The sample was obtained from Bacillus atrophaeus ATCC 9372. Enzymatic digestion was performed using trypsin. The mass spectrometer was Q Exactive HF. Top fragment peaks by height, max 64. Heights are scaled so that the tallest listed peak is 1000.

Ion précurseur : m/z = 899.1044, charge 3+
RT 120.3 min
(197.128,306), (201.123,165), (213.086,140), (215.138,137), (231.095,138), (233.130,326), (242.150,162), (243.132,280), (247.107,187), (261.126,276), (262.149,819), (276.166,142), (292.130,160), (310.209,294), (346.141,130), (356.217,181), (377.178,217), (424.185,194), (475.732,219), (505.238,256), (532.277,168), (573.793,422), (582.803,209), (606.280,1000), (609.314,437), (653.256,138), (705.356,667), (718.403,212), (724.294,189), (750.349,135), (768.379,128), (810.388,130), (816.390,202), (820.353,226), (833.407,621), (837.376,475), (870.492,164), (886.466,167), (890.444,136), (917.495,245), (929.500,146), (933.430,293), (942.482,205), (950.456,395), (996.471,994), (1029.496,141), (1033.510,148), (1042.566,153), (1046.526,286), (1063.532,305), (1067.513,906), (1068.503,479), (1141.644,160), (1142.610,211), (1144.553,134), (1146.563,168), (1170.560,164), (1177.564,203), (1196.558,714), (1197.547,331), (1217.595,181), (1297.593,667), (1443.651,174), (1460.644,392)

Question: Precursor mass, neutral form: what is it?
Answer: Taking the proton mass 1.00728 off the m/z and then multiplying by 3 gives 2694.291 Da.

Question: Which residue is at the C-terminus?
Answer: Arginine, R.

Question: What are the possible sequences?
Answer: M(+15.99)LYDNALLLTAYTEAYQVTQDSR (confident, 99%)

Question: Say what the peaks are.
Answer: b2-64 = 197.128; int(VT) = 201.123; int(TE-18) = 213.086; int(LT) = 215.138; int(TE) = 231.095; a2 = 233.130; b2 = 261.126; y2 = 262.149; int(YQ) = 292.130; y3 = 377.178; b3 = 424.185; y4 = 505.238; y5 = 606.280; b5 = 653.256; y6 = 705.356; b6 = 724.294; y7-17 = 816.390; b7-17 = 820.353; y7 = 833.407; b7 = 837.376; b8-64 = 886.466; b8-17 = 933.430; b8 = 950.456; y8 = 996.471; b9-17 = 1046.526; b9 = 1063.532; y9 = 1067.513; b10-18 = 1146.563; y10 = 1196.558; b11-18 = 1217.595; y11 = 1297.593; y12-17 = 1443.651; y12 = 1460.644

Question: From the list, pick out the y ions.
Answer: y2, y3, y4, y5, y6, y7, y8, y9, y10, y11 and y12.